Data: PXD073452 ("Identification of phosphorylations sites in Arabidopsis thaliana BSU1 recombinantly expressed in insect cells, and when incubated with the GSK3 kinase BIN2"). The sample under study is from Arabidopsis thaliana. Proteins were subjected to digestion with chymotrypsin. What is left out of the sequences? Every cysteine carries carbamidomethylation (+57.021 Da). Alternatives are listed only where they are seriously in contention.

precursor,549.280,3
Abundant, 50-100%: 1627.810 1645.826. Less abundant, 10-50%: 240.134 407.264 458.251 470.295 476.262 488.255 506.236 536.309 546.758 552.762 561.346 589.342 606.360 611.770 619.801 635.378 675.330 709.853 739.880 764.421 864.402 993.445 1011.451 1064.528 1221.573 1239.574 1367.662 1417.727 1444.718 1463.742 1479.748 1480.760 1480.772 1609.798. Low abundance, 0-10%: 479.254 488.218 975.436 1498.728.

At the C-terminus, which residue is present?
Phenylalanine (F).

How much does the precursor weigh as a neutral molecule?
1644.818 Da, which is the difference m/z − 1.00728 multiplied by 3.

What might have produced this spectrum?
* EVKHLCDEVEKIF | 0.99

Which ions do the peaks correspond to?
ion	m/z
y3+	407.264
y4+	536.309
y5+	635.378
y6+	764.421
y11+	1417.727
b8+	1011.451
b8++	506.236
b10+	1239.574
b11+	1367.662
b12+	1480.760
b4-H2O+	476.262
b5-H2O+	589.342
b7-H2O+	864.402
b8-H2O+	993.445
b9-H2O++	546.758
b10-H2O+	1221.573
b10-NH3++	611.770
b11-H2O++	675.330
b12-NH3+	1463.742
prec+	1645.826